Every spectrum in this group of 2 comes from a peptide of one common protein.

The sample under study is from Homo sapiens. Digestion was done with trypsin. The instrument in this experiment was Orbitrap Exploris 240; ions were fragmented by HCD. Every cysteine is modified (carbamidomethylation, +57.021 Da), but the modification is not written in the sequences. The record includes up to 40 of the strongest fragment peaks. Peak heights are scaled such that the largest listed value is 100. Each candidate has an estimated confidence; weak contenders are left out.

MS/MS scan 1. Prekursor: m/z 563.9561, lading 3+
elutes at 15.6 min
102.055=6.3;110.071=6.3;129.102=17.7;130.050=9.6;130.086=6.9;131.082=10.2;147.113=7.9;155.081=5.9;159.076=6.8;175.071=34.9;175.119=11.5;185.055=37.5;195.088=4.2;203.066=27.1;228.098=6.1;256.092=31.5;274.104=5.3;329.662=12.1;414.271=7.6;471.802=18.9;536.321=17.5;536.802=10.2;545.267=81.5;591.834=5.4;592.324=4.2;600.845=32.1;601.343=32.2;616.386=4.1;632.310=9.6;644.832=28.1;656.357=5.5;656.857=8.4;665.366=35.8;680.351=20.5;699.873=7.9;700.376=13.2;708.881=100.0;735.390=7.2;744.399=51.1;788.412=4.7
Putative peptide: DSASEEEARVGAGKRK, 99%
Peak assignments:
102.055 → imm. E
129.102 → y1-H2O
130.086 → y1-NH3
131.082 → int SA-CO
147.113 → y1
159.076 → int SA
175.071 → a2
185.055 → b2-H2O
203.066 → b2
256.092 → b3-H2O
274.104 → b3
471.802 → y9^2
536.321 → y10^2
591.834 → y11-H2O^2
600.845 → y11^2
601.343 → y11^2 13C
616.386 → y6
656.357 → y12-H2O^2
656.857 → y12-NH3^2
665.366 → y12^2
699.873 → y13-H2O^2
700.376 → y13-H2O^2 13C
708.881 → y13^2
735.390 → y14-H2O^2
744.399 → y14^2

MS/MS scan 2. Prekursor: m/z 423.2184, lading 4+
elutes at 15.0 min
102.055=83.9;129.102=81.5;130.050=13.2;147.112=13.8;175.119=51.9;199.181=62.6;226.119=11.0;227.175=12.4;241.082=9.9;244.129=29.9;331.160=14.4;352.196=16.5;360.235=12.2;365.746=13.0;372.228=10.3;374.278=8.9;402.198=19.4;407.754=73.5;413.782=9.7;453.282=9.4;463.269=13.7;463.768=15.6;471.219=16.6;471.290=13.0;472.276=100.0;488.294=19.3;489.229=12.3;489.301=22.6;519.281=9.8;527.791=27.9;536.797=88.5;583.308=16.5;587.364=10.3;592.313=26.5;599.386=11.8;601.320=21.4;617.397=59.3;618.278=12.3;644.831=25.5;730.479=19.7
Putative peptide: KDSASEEEARVGAGKR, 99%
Peak assignments:
102.055 → imm. E
175.119 → y1
226.119 → b2-H2O
244.129 → b2
331.160 → b3
360.235 → y3
402.198 → b4
407.754 → y8^2
463.269 → y9-H2O^2
463.768 → y9-H2O^2 13C
471.219 → b5-H2O
472.276 → y9^2
488.294 → y5
489.229 → b5
527.791 → y10-H2O^2
536.797 → y10^2
587.364 → y6
592.313 → y11-H2O^2
601.320 → y11^2
618.278 → b6
644.831 → y12^2

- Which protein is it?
  Cell growth-regulating nucleolar protein (LYAR, Q9NX58).

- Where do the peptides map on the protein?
  KDSASEEEARVGAGKR (256-271), DSASEEEARVGAGKRK (257-272).

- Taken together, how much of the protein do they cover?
  17 of its 379 residues (4%).